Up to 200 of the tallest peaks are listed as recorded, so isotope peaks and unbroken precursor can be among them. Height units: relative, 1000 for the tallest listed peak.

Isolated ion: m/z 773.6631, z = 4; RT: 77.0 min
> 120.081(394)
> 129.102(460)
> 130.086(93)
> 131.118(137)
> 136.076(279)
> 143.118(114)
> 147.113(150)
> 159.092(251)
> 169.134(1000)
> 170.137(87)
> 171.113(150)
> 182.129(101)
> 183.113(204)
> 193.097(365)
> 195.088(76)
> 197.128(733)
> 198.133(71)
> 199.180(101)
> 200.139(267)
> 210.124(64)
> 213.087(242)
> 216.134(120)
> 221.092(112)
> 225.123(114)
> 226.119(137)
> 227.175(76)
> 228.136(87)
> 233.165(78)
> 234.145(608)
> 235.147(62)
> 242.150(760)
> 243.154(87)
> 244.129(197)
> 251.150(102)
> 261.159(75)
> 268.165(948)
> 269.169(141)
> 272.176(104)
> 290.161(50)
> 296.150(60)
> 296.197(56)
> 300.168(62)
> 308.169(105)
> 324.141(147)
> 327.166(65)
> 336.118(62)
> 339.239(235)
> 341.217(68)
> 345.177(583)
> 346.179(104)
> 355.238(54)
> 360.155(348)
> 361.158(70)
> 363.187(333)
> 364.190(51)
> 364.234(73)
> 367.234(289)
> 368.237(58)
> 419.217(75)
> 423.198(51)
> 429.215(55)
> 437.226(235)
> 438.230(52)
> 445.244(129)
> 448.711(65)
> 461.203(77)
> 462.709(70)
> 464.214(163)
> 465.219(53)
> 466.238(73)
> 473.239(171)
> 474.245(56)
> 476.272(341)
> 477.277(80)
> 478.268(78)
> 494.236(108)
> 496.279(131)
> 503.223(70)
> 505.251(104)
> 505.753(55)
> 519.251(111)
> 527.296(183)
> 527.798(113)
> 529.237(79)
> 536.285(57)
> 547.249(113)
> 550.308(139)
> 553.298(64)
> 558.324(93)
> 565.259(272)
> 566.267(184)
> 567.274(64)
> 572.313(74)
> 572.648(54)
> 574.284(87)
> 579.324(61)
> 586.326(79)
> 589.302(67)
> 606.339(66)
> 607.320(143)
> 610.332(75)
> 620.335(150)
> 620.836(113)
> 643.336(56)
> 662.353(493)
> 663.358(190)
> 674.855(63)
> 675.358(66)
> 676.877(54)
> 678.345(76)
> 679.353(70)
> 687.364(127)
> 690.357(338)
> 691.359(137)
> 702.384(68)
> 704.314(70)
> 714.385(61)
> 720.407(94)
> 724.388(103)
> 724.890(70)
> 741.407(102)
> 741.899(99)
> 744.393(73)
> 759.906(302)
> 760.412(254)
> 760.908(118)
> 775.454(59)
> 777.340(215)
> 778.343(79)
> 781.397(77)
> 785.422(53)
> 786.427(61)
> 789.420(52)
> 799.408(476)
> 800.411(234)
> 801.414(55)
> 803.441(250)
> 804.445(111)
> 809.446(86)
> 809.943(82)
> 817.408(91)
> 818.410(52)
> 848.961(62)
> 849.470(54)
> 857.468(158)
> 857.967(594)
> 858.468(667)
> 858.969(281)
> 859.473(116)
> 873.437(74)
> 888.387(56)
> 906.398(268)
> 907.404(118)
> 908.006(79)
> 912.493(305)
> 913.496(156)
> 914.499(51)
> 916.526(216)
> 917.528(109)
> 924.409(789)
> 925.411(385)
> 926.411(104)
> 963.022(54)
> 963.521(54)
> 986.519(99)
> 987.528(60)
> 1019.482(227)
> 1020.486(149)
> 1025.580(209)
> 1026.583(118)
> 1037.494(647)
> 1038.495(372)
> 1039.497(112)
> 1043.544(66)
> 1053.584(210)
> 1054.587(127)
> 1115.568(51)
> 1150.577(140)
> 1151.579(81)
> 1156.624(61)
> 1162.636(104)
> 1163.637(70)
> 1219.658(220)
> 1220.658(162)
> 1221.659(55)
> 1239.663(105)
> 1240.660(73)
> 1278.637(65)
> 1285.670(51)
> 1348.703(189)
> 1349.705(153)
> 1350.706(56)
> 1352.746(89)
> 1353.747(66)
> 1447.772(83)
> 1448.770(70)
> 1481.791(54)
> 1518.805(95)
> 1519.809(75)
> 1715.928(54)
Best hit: GYDKTPDFILQVPVAVEGHIIHWIESK - 0.99
Modified residues: none
Theoretical neutral mass: 3090.6179 Da
Error: +1.8 ppm
Explained intensity: 75%
Order not fixed by the main ion series: G1-Y2, P6-D7
Peak identities: 120.08 = imm(F), 129.10 = y1-H2O, 130.09 = y1-NH3, 136.08 = imm(Y), 143.12 = internal-VA-CO, 147.11 = y1, 159.09 = imm(W), 169.13 = internal-VP-CO, 170.14 = internal-VP-CO M+1, 171.11 = internal-VA, 193.10 = a2, 195.09 = internal-GH, 197.13 = internal-VP, 198.13 = internal-VP M+1, 199.18 = internal-IL-CO, 200.14 = internal-QV-CO, 213.09 = internal-PD, 216.13 = y2-H2O, 221.09 = b2, 227.18 = internal-IL, 228.14 = internal-QV, 233.17 = internal-FI-CO, 234.15 = y2, 235.15 = y2 M+1, 242.15 = internal-LQ, 243.15 = internal-LQ M+1, 244.13 = internal-DK, 251.15 = internal-HI, 261.16 = internal-FI, 268.17 = internal-PVA, 269.17 = internal-PVA M+1, 272.18 = internal-WI-CO, 296.20 = internal-VPV, 300.17 = internal-WI, 308.17 = internal-GHI, 336.12 = b3, 341.22 = internal-LQV, 345.18 = y3-H2O, 346.18 = y3-H2O M+1, 360.16 = internal-PDF, 361.16 = internal-PDF M+1, 363.19 = y3, 364.19 = y3 M+1, 364.23 = internal-HII, 367.23 = internal-VPVA, 368.24 = internal-VPVA M+1, 423.20 = internal-VEGH, 429.22 = internal-WIE, 461.20 = internal-TPDF, 462.71 = b8(2+), 464.21 = b4, 465.22 = b4 M+1, 473.24 = internal-PDFI, 474.25 = internal-PDFI M+1, 476.27 = y4, 477.28 = y4 M+1, 496.28 = internal-PVAVE, 519.25 = b9(2+), 547.25 = b5-H2O, 553.30 = internal-PVAVEG, 565.26 = b5, 566.27 = b5 M+1, 567.27 = b5 M+2, 572.31 = y15(3+), 572.65 = y15(3+) M+1, 586.33 = internal-PDFIL, 610.33 = y10(2+), 662.35 = y5, 663.36 = y5 M+1, 674.86 = y11(2+), 675.36 = y11(2+) M+1, 714.39 = internal-PDFILQ, 724.39 = y12(2+), 724.89 = y12(2+) M+1, 759.91 = y13(2+), 760.41 = y13(2+) M+1, 760.91 = y13(2+) M+2, 777.34 = b7, 778.34 = b7 M+1, 781.40 = y6-H2O, 799.41 = y6, 800.41 = y6 M+1, 801.41 = y6 M+2, 809.45 = y14(2+), 809.94 = y14(2+) M+1, 848.96 = y15-H2O(2+), 849.47 = y15-H2O(2+) M+1, 857.97 = y15(2+), 858.47 = y15(2+) M+1, 858.97 = y15(2+) M+2, 859.47 = y15(2+) M+3, 906.40 = b8-H2O, 907.40 = b8-H2O M+1, 912.49 = y7, 913.50 = y7 M+1, 914.50 = y7 M+2, 924.41 = b8, 925.41 = b8 M+1, 926.41 = b8 M+2, 963.02 = y17-NH3(2+), 963.52 = y17-NH3(2+) M+1, 1019.48 = b9-H2O, 1020.49 = b9-H2O M+1, 1025.58 = y8, 1026.58 = y8 M+1, 1037.49 = b9, 1038.50 = b9 M+1, 1039.50 = b9 M+2, 1150.58 = b10, 1151.58 = b10 M+1, 1162.64 = y9, 1163.64 = y9 M+1, 1219.66 = y10, 1220.66 = y10 M+1, 1221.66 = y10 M+2, 1278.64 = b11, 1348.70 = y11, 1349.71 = y11 M+1, 1350.71 = y11 M+2, 1447.77 = y12, 1448.77 = y12 M+1, 1518.81 = y13, 1519.81 = y13 M+1

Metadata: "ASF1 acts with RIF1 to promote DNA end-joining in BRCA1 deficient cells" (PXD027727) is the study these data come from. organism=Homo sapiens. The sample: strain: HEK293T; material: cells; genotype: overexpression of SFB-tagged ASF1B; treatment: bait: SFB-ASF1B; extract: tandem affinity purification. Protease for the digest: trypsin. MS2 spectra: HCD, acquired on Q Exactive HF.